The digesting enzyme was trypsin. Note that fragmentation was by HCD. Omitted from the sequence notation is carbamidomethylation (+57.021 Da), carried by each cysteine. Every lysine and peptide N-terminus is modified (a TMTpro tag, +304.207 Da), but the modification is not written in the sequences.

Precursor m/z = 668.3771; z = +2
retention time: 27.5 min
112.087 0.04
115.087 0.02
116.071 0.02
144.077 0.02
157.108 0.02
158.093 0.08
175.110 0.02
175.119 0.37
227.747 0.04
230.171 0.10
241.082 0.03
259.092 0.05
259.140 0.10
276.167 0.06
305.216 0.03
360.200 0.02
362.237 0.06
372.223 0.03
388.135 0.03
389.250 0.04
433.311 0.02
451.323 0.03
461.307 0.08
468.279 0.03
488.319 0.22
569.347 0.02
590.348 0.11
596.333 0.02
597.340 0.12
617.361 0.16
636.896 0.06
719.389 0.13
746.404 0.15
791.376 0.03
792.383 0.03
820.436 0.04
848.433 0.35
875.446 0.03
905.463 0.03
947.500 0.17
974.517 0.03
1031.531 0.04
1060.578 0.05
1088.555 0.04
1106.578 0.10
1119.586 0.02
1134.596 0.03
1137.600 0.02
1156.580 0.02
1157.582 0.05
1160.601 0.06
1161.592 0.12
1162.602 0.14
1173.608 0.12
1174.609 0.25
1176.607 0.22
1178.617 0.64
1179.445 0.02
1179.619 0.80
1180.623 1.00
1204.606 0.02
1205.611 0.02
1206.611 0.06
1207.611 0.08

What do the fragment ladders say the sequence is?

With a charge of 2+, the precursor at m/z 668.3771 amounts to 1334.740 Da as a neutral molecule.

The y ions, taken from the C-terminus, build up from water plus a proton (19.018):
y1 175.119: +156.101 = R
y2 276.167: +101.048 = T
y3 389.250: +113.083 = L/I
y4 488.319: +99.069 = V
y5 617.361: +129.042 = E
y6 746.404: +129.043 = E
y7 875.446: +129.042 = E
y8 974.517: +99.071 = V
From the final y ion to the whole peptide (MH+): 361.23 = G with the terminal +304.21

b series, read from the N-terminus, beginning at a proton (1.007):
b1 362.237: +361.230 = G with the terminal +304.21
b2 461.307: +99.070 = V
b3 590.348: +129.041 = E
b4 719.389: +129.041 = E
b5 848.433: +129.044 = E
b6 947.500: +99.067 = V
b7 1060.578: +113.078 = L/I
Step from the final b ion to the whole peptide (MH+ - H2O): 257.16 = maybe R + T; order not shown

GVEEEVLTR matches; calculated mass 1334.737 Da. These steps cannot tell L from I.

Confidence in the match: 99%
Fragment ions: imm(R-NH3) (112.087), y1-H2O (157.108), y1-NH3 (158.093), y1 (175.119), y2-NH3 (259.140), y2 (276.167), tag ion (305.216), b1 (362.237), y3-NH3 (372.223), internal EEE (388.135), y3 (389.250), a2 (433.311), b2 (461.307), y4 (488.319), b3 (590.348), y5 (617.361), b4 (719.389), y6 (746.404), a5 (820.436), b5 (848.433), y7 (875.446), b6 (947.500), y8 (974.517), b7 (1060.578)